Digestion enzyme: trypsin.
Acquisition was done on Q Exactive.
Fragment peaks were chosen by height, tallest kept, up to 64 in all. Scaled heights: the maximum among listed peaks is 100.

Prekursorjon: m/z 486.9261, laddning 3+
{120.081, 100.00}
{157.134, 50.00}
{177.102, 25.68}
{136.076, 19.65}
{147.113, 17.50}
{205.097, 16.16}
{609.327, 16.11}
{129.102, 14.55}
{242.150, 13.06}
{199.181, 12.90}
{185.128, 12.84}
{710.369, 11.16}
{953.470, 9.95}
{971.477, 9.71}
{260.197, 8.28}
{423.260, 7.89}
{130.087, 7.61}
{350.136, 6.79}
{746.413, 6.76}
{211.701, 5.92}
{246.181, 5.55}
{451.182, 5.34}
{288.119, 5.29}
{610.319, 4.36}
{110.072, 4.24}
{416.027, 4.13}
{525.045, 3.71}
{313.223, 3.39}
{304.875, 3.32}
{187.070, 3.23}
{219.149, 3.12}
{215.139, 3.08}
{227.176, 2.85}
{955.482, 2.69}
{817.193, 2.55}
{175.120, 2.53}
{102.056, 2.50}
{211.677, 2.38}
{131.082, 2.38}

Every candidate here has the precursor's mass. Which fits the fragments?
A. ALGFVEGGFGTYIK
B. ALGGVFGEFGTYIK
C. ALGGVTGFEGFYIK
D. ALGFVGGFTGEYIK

D, i.e. ALGFVGGFTGEYIK.

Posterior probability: 99%
Labelled peaks: 102.056 [imm(E)] | 120.081 [imm(F)] | 129.102 [y(1)-H2O] | 130.087 [y(1)-NH3] | 136.076 [imm(Y)] | 147.113 [y(1)] | 157.134 [a(2)] | 177.102 [int(GF-CO)] | 185.128 [b(2)] | 187.070 [int(GE)] | 205.097 [int(GF)] | 242.150 [b(3)] | 260.197 [y(2)] | 288.119 [int(TGE)] | 350.136 [int(GEY)] | 423.260 [y(3)] | 451.182 [int(TGEY)] | 609.327 [y(5)] | 710.369 [y(6)] | 953.470 [y(9)-H2O] | 971.477 [y(9)]